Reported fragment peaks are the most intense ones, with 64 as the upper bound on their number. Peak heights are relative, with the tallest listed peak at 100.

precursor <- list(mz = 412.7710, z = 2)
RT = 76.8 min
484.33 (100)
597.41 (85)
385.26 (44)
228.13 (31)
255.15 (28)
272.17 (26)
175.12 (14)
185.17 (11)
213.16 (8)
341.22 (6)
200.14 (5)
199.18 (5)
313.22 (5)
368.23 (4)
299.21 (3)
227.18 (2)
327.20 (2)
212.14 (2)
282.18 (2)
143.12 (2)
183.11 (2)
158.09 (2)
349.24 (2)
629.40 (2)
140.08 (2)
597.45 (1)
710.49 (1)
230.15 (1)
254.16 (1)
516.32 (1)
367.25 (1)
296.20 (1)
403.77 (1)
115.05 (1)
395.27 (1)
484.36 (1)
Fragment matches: 175.12 y1 +R | 272.17 y2 +P | 385.26 y3 +I | 484.33 y4 +V | 597.41 y5 +L | 299.21 y5++ | 710.49 y6 +I | 115.05 b2 +GG | 228.13 b3 +I | 341.22 b4 +L | 158.09 y1-NH3 | 254.16 y2-H2O | 255.15 y2-NH3 | 367.25 y3-H2O | 368.23 y3-NH3 | 200.14 a3 | 313.22 a4 | 403.77 prec-H2O++ | 185.17 int LV-CO | 199.18 int IL-CO | 213.16 int LV | 227.18 int IL
Call: GGILVIPR, confident
Modifications: none
Elemental formula: C38H69N11O9
Monoisotopic mass: 823.5280 Da
Explained intensity: 94%
Backbone bonds with an ion: 6 of 7
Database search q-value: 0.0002
Protein match: C-type lectin domain family 3 member A (CLEC3A, O75596)
Species: Homo sapiens
Observed mass: 823.527 Da
Order not shown by the fragments: none

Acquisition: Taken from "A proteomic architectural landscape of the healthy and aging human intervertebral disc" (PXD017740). Taxonomy: Homo sapiens. The sample: material: intervertebral disc; extract: 4M guanidine hydrochloride extract, tryptic peptides; fraction: high pH reversed-phase fraction 2. The digesting enzyme was trypsin. The spectra come from Orbitrap Fusion Lumos, and fragmentation was by HCD.